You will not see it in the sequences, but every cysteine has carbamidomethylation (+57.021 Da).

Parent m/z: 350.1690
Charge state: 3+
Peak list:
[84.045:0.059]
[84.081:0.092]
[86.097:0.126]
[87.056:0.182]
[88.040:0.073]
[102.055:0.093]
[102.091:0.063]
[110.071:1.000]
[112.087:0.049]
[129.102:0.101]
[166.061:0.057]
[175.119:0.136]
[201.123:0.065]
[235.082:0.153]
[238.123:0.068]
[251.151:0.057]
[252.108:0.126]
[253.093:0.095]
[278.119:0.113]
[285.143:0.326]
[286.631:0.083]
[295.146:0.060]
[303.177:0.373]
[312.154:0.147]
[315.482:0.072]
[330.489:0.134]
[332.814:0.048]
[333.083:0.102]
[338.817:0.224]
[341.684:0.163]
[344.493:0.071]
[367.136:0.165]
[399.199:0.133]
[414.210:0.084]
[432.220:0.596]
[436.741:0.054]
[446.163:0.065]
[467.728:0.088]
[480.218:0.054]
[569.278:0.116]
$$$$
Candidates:
* NHDLHEQR: very high
Calculated monoisotopic mass: 1047.4846 Da
Precursor error: +0.5 ppm
Share of listed intensity explained: 76%
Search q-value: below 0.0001
Order taken from the database: none
Annotated peaks: 84.045 imm E-H2O, 86.097 imm L/I, 87.056 a1, 88.040 imm D, 102.055 imm E, 110.071 imm H, 112.087 imm R-NH3, 175.119 y1, 235.082 b2-NH3, 251.151 internal LH, 252.108 b2, 253.093 internal HD, 285.143 y4²⁺, 303.177 y2, 312.154 y7³⁺, 341.684 y5²⁺, 344.493 precursor-NH3³⁺, 367.136 b3, 399.199 y6²⁺, 414.210 y3-H2O, 432.220 y3, 467.728 y7²⁺, 480.218 b4, 569.278 y4

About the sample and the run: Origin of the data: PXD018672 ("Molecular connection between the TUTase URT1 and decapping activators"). Source organism: Arabidopsis thaliana. Digestion: trypsin.